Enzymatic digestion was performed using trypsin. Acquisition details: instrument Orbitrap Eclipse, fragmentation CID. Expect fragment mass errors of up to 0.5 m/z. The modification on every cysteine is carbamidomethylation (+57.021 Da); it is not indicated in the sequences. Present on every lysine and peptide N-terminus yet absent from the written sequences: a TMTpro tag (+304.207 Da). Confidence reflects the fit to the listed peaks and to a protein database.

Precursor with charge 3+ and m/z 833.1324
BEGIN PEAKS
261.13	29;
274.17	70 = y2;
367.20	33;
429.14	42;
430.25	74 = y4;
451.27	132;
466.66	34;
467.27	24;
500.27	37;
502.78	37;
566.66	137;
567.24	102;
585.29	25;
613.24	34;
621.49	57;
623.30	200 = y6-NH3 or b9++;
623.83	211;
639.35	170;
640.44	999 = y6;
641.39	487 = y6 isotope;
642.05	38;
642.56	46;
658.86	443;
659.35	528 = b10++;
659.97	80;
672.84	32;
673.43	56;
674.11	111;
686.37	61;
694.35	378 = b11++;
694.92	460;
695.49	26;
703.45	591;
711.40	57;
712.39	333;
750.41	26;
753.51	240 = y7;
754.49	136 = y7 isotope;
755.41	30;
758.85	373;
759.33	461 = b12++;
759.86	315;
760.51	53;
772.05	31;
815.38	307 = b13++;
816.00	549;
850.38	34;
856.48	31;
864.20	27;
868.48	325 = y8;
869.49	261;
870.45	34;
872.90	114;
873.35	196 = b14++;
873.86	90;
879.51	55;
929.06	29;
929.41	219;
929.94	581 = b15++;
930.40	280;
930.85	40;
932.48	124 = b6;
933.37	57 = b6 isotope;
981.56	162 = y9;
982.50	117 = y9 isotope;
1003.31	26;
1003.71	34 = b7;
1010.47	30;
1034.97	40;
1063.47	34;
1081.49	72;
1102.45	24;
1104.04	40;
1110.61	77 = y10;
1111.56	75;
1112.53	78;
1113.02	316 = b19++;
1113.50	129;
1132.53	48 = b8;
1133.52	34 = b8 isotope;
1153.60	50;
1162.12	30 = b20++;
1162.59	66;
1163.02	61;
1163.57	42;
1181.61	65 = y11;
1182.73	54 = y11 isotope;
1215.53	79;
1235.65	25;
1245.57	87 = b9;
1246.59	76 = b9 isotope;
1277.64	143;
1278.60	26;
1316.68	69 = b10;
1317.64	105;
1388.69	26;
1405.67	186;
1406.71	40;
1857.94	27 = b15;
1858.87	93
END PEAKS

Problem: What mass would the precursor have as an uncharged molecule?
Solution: First m/z − 1.00728, then × 3: 2496.375 Da.

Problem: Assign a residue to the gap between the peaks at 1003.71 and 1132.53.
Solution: A residue mass of 129.04, that of glutamate (E), matches the observed gap of 128.82.

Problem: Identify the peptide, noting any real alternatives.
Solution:
- DTPQSVAELAAELDLPIGVVR (0.99)

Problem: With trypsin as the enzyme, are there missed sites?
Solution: None.